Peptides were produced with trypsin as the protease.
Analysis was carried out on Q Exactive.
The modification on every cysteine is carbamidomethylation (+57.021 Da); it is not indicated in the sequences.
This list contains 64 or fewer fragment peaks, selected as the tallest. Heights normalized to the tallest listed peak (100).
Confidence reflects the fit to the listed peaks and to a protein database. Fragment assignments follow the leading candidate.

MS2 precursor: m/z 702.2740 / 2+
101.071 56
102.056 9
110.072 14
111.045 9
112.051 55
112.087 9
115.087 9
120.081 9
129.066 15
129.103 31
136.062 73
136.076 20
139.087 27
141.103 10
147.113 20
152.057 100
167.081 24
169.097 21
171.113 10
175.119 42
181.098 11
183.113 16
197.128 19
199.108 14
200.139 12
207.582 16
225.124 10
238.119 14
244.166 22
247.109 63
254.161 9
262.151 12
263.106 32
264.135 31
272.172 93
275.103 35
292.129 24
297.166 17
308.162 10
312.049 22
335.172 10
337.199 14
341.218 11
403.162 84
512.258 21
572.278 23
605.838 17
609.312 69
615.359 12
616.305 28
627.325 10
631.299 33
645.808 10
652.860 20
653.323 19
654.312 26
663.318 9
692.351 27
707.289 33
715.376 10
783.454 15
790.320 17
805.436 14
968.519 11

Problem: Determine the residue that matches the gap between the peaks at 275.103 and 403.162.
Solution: The peaks are 128.059 apart, matching glutamine (Q) with residue mass 128.059.

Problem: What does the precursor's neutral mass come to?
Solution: With 1.00728 as the proton mass, (m/z − 1.00728) × 2 = 1402.533 Da.

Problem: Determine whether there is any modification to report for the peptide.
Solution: Yes, list cyclisation to pyroglutamate on the N-terminus, phosphorylation on T5 and phosphorylation on S9.

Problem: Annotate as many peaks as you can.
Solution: imm Q 101.071; imm R-NH3 112.087; imm Y 136.076; y1 175.119; a2 247.109; y2-H2O 254.161; y2 272.172; b2 275.103; b3 403.162; y5-H3PO4 512.258; y6-H3PO4 609.312; y6 707.289; y7-H3PO4 790.320

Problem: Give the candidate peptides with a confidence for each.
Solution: (-17.03)-QYQIT(+79.97)PGNS(+79.97)PR 0.99

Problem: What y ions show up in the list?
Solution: y1, y2 and y6.

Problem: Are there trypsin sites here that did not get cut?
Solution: No, none.

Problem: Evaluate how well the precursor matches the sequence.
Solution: Error +1.1 ppm vs. calculated m/z 702.2733.

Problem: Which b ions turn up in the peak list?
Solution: b2 and b3.